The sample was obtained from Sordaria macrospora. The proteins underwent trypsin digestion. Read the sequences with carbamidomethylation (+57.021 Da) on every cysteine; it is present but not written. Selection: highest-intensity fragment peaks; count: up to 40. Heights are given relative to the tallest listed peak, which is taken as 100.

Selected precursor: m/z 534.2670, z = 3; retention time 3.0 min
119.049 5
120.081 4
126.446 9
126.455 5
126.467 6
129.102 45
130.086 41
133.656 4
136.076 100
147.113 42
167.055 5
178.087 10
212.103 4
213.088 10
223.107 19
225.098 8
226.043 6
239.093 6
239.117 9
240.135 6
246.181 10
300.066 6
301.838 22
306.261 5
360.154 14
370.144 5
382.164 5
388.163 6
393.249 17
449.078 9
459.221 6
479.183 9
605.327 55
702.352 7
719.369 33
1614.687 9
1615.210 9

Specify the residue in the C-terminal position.
K = lysine.

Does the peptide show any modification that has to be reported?
No.

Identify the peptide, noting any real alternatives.
YSHTHQKNPDFVK
Match probability: 99%

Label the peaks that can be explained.
- 147.113: y1
- 246.181: y2
- 393.249: y3
- 605.327: y5
- 719.369: y6
- 388.163: b3
- 129.102: y1-H2O
- 130.086: y1-NH3
- 702.352: y6-NH3
- 370.144: b3-H2O
- 223.107: a2
- 212.103: internal NP
- 213.088: internal PD
- 225.098: internal SH
- 360.154: internal PDF
- 459.221: internal PDFV
- 120.081: imm(F)
- 136.076: imm(Y)

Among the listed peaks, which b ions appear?
b3.

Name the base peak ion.
The annotation at m/z 136.076 is imm(Y), which stands for the immonium ion of tyrosine.